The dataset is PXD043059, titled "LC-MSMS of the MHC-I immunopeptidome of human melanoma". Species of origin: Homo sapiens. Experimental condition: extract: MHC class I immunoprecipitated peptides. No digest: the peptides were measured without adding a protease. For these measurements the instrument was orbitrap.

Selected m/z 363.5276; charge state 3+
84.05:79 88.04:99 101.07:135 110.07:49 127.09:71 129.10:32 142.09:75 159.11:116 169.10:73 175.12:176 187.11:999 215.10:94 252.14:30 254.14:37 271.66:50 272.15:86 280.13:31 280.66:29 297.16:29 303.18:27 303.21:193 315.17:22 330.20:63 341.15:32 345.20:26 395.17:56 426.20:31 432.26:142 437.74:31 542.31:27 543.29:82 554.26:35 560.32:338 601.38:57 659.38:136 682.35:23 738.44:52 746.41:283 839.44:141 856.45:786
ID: DVQSVQEKR, probability 99%
Monoisotopic mass: 1087.5622 Da | Error: -1.1 ppm | Explained intensity: 63% | Bonds covered: 7 of 8 | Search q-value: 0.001 | Species: Homo sapiens | Order taken from the database: D1-V2
Fragment annotation:
84.05 79 Imm-E-H2O
88.04 99 a1
101.07 135 Imm-Q
110.07 49 n/a
127.09 71 n/a
129.10 32 n/a
142.09 75 n/a
159.11 116 n/a
169.10 73 n/a
175.12 176 y1
187.11 999 a2
215.10 94 b2
252.14 30 n/a
254.14 37 n/a
271.66 50 y4-H2O^2+
272.15 86 y4-NH3^2+
280.13 31 n/a
280.66 29 y4^2+
297.16 29 n/a
303.18 27 n/a
303.21 193 y2
315.17 22 a3
330.20 63 y5^2+
341.15 32 n/a
345.20 26 n/a
395.17 56 n/a
426.20 31 n/a
432.26 142 y3
437.74 31 y7^2+
542.31 27 y4-H2O
543.29 82 y4-NH3
554.26 35 n/a
560.32 338 y4
601.38 57 n/a
659.38 136 y5
682.35 23 n/a
738.44 52 n/a
746.41 283 y6
839.44 141 n/a
856.45 786 n/a